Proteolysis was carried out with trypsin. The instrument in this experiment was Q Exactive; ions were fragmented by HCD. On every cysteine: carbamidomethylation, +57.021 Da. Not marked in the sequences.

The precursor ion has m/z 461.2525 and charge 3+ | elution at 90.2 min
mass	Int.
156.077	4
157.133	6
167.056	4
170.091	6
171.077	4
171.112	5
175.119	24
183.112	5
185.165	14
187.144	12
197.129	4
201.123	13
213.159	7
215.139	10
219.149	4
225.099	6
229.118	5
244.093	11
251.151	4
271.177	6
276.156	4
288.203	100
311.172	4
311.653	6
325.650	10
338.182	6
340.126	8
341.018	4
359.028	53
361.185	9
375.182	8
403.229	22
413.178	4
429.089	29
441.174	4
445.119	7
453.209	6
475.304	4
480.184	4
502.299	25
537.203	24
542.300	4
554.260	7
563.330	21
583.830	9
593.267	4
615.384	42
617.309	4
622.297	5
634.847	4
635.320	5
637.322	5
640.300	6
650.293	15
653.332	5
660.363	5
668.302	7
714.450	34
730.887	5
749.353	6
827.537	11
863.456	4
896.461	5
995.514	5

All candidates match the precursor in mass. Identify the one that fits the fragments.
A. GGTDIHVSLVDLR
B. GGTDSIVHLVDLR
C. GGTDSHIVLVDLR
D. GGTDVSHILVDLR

C: GGTDSHIVLVDLR. Match counts for b and y ions: 6 for A, 6 for B, 9 for C and 6 for D.

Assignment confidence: 99%
Peaks accounted for:
  288.203 y(2)
  615.384 y(5)
  714.450 y(6)
  502.299 y(4)
  175.119 y(1)
  537.203 b(6)-H2O
  403.229 y(3)
  650.293 b(7)-H2O
  185.165 int. IV-CO
  201.123 int. DL-CO
  827.537 y(7)
  325.650 b(7)-H2O++
  583.830 y(10)++
  375.182 b(8)-H2O++
  340.126 int. DSH
  213.159 int. IV
  668.302 b(7)
  453.209 int. DSHI
  749.353 b(8)-H2O
  271.177 y(2)-NH3
  225.099 int. SH
  640.300 a(7)
  338.182 int. SHI
  229.118 int. DL
  441.174 int. TDSH
  251.151 int. HI